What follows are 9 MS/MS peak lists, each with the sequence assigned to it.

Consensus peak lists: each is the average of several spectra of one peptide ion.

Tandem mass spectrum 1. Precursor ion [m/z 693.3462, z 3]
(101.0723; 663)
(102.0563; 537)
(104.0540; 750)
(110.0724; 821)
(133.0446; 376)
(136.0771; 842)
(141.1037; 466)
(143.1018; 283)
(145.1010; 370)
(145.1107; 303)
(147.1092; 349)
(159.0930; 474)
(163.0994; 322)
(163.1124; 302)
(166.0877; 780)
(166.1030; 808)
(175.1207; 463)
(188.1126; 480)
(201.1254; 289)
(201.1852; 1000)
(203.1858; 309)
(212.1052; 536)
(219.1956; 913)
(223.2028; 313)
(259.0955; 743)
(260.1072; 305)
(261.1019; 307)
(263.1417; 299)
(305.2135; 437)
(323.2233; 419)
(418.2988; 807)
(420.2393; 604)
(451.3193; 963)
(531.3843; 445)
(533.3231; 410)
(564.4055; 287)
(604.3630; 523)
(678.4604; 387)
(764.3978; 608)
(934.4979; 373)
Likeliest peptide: (itraq8)-DLAC(cam)LGFSADLVMQSF
Chance of being right: 90%
Identified fragments: imm(Q) 101.0723, imm(M) 104.0540, imm(C(cam)) 133.0446, y1 166.0877, intact tag 305.2135, b1 420.2393, b2 533.3231, b3 604.3630, b4 764.3978, b6 934.4979

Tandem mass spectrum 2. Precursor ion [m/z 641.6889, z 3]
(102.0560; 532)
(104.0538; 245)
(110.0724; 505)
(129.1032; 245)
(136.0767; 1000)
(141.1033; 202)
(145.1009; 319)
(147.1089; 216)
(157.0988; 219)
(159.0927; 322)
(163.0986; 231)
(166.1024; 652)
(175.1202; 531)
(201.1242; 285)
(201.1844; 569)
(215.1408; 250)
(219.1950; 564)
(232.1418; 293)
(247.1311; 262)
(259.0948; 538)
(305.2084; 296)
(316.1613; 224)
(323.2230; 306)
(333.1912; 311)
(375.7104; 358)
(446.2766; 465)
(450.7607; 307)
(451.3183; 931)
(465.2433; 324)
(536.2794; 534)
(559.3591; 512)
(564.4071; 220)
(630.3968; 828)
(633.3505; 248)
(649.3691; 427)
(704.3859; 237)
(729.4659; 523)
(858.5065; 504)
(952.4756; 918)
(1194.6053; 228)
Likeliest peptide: (itraq8)-C(cam)ALTSDIEVAIITGR
Chance of being right: 99%
Identified fragments: imm(E) 102.0560, y1 175.1202, y2 232.1418, y3-NH3 316.1613, y3 333.1912, y4 446.2766, b1 465.2433, b2 536.2794, y5 559.3591, y6 630.3968, b3 649.3691, y7 729.4659, y8 858.5065, b6 952.4756, b8 1194.6053

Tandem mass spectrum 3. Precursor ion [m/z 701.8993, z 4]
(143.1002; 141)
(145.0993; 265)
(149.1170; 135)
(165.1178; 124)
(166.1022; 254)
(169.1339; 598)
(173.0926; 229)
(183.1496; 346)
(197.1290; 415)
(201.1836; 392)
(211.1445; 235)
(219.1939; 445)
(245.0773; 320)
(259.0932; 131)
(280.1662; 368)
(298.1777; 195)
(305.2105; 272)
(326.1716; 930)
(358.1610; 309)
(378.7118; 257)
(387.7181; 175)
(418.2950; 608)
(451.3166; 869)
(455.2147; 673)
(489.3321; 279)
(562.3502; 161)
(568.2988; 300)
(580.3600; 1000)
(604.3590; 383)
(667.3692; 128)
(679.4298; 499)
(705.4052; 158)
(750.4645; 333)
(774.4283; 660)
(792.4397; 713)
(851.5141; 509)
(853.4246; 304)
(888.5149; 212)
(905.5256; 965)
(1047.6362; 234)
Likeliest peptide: (itraq8)-IADTSLPLDELVADPVTAVEK(itraq8)
Chance of being right: 99%
Identified fragments: int TA-CO 145.0993, int PV-CO 169.1339, int TA 173.0926, int LP-CO 183.1496, int PV 197.1290, int LP 211.1445, int DE 245.0773, int SLP-H2O 280.1662, int SLP 298.1777, intact tag 305.2105, int PLD 326.1716, int LDE 358.1610, b1 418.2950, y1 451.3166, int PLDE 455.2147, b2 489.3321, y2-H2O 562.3502, int PLDEL 568.2988, y2 580.3600, b3 604.3590, int PLDELV 667.3692, y3 679.4298, b4 705.4052, y4 750.4645, b5-H2O 774.4283, b5 792.4397, y5 851.5141, b6 905.5256, y7 1047.6362

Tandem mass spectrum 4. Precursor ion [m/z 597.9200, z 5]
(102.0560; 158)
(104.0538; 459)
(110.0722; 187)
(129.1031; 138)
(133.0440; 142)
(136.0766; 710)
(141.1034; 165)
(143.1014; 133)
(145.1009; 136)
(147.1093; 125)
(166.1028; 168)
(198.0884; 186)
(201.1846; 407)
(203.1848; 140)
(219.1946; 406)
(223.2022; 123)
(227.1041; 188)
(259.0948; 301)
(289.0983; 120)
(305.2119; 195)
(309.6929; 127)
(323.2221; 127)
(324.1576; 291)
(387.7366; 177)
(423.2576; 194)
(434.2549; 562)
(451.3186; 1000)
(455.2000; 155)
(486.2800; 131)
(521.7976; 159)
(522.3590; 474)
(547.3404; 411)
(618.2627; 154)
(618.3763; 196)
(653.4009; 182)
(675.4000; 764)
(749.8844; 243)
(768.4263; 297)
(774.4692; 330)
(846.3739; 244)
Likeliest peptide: (itraq8)-ELAGVAGC(cam)AVAIAPPEMYIDMAK(itraq8)
Chance of being right: 90%
Identified fragments: imm(E) 102.0560, imm(M) 104.0538, imm(C(cam)) 133.0440, imm(Y) 136.0766, int PE 227.1041, int AGC(cam) 289.0983, intact tag 305.2119, int PPE 324.1576, b1 434.2549, y1 451.3186, int PPEM 455.2000, y2 522.3590, b2 547.3404, int PPEMY 618.2627, b3 618.3763, y3 653.4009, b4 675.4000, y10++ 749.8844, y4 768.4263, b5 774.4692

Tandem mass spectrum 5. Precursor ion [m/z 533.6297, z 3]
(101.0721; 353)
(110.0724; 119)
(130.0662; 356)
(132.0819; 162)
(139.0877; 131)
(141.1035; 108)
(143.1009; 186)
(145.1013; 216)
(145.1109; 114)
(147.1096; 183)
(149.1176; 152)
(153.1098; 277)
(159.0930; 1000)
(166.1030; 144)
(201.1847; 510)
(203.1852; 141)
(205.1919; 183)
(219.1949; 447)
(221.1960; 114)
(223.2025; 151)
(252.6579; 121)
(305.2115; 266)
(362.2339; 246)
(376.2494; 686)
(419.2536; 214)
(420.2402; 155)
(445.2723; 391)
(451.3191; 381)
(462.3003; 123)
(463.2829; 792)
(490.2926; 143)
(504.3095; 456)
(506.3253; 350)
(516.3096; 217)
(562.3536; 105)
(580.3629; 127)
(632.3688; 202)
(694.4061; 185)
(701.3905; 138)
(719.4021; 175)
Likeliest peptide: (itraq8)-AQQSWNEK(itraq8)
Chance of being right: 99%
Identified fragments: imm(Q) 101.0721, imm(W) 159.0930, intact tag 305.2115, b1 376.2494, y1 451.3191, b2 504.3095, y2-H2O 562.3536, y2 580.3629, b3 632.3688, y3 694.4061, b4-H2O 701.3905, b4 719.4021

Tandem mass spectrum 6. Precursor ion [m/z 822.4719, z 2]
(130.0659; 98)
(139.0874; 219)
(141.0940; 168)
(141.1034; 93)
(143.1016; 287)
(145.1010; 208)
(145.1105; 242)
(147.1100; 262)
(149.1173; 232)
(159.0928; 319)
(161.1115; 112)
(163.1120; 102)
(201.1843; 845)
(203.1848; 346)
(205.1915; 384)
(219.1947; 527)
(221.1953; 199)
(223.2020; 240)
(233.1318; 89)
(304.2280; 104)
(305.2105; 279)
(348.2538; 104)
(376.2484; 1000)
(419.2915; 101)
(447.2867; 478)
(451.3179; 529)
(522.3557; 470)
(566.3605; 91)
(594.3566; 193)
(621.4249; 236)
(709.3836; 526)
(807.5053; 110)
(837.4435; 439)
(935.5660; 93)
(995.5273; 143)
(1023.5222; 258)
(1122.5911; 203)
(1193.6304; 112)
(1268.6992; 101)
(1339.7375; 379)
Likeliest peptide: (itraq8)-AAFDQWVAK(itraq8)
Chance of being right: 99%
Identified fragments: imm(W) 159.0928, intact tag 305.2105, a1 348.2538, b1 376.2484, a2 419.2915, b2 447.2867, y1 451.3179, y2 522.3557, a3 566.3605, b3 594.3566, y3 621.4249, b4 709.3836, y4 807.5053, b5 837.4435, y5 935.5660, a6 995.5273, b6 1023.5222, b7 1122.5911, b8 1193.6304, y8 1268.6992

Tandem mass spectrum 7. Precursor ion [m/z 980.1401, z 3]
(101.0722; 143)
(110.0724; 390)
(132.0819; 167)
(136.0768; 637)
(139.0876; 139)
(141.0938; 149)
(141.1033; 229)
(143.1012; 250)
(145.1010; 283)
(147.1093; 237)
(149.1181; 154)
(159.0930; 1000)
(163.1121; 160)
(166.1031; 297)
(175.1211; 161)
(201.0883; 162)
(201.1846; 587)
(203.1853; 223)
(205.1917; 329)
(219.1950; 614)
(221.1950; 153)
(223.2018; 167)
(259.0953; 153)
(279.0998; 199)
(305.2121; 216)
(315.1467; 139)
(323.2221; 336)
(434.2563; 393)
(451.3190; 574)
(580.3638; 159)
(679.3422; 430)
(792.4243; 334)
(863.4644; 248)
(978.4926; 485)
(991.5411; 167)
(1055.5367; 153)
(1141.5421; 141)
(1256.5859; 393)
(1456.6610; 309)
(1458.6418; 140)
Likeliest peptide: (itraq8)-EMNIADYDAELWQAM(ox)EQEK(itraq8)
Chance of being right: 99%
Identified fragments: imm(Q) 101.0722, imm(Y) 136.0768, imm(W) 159.0930, int AE 201.0883, int DY 279.0998, intact tag 305.2121, int WQ 315.1467, b1 434.2563, y1 451.3190, y2 580.3638, b3 679.3422, b4 792.4243, b5 863.4644, b6 978.4926, y6-CH4SO 991.5411, y6 1055.5367, b7 1141.5421, b8 1256.5859, b10 1456.6610

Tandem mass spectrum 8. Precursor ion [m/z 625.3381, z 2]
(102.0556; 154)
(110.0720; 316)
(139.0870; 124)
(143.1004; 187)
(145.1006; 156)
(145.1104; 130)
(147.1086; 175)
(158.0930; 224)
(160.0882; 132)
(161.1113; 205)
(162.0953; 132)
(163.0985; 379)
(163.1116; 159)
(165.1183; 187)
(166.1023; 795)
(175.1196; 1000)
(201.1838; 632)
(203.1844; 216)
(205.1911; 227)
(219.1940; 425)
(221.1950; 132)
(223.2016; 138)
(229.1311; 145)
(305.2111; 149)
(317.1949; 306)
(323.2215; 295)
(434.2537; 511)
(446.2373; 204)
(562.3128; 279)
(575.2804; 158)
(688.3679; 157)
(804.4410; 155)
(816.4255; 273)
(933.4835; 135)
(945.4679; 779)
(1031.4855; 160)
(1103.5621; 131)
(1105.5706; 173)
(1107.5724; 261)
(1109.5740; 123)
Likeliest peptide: (itraq8)-EQIEEAAR
Chance of being right: 99%
Identified fragments: imm(E) 102.0556, y1-NH3 158.0930, y1 175.1196, y2-NH3 229.1311, intact tag 305.2111, y3 317.1949, b1 434.2537, y4 446.2373, b2 562.3128, y5 575.2804, y6 688.3679, b4 804.4410, y7 816.4255, b5 933.4835

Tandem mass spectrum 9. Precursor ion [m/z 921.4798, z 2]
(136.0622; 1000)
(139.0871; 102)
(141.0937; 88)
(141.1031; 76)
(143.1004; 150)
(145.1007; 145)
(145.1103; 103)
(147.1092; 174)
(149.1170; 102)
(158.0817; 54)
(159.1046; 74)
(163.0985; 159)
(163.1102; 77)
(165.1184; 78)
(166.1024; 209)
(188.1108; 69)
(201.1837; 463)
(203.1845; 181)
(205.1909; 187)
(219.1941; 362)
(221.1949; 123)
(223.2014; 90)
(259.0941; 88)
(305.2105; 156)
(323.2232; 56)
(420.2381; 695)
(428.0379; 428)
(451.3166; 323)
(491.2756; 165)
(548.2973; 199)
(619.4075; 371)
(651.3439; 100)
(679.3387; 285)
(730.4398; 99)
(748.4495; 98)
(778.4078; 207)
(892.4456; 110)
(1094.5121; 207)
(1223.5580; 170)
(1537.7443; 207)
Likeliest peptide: (itraq8)-DAGMVNSDEPAK(itraq8)
Chance of being right: 99%
Identified fragments: intact tag 305.2105, b1 420.2381, y1 451.3166, b2 491.2756, b3 548.2973, y3 619.4075, a4 651.3439, b4 679.3387, y4-H2O 730.4398, y4 748.4495, b5 778.4078, b6 892.4456, b8 1094.5121, b9 1223.5580

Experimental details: The specimen is from Escherichia coli. Dissociation method: HCD.